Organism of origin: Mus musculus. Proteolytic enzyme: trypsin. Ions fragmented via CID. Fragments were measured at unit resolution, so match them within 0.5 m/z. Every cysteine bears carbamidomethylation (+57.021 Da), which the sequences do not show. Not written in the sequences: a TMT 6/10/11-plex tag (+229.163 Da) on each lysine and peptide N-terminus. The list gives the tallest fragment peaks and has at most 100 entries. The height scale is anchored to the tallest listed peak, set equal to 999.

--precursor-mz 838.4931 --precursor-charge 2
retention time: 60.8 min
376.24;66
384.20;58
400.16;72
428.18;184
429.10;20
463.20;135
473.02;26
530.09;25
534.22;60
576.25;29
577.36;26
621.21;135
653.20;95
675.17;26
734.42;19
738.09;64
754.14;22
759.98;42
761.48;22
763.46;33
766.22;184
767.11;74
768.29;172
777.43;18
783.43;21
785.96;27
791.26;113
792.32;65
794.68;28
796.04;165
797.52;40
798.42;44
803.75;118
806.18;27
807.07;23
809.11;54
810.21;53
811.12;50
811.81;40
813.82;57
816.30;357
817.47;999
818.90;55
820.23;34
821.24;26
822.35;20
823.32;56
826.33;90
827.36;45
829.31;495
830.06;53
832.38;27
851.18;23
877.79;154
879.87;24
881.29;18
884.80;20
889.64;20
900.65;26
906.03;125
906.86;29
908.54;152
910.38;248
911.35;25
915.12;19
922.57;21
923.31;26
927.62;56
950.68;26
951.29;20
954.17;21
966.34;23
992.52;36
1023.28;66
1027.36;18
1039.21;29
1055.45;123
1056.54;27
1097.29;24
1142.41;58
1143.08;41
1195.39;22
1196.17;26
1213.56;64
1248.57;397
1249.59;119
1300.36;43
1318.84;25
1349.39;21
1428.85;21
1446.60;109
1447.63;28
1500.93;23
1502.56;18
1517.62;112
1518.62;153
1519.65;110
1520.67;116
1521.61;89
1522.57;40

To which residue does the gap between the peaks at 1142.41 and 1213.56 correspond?
Gap 71.15: alanine (A), residue mass 71.04.

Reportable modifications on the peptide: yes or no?
Negative.

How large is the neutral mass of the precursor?
The expression (m/z − 1.00728) × 2 evaluates to 1674.972 Da.

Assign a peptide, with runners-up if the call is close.
- PTPQLAAFSASK [very high]

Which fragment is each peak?
376.24  y_1+
400.16  a_2+
428.18  b_2+
429.10  b_2+ M+1
463.20  y_2+
534.22  y_3+
621.21  y_4+
653.20  b_4+
766.22  b_5+
767.11  b_5+ M+1
768.29  y_5+
829.31  prec-H2O++
908.54  b_7+
910.38  y_7+
911.35  y_7+ M+1
1055.45  b_8+
1056.54  b_8+ M+1
1142.41  b_9+
1213.56  b_10+
1248.57  y_10+
1249.59  y_10+ M+1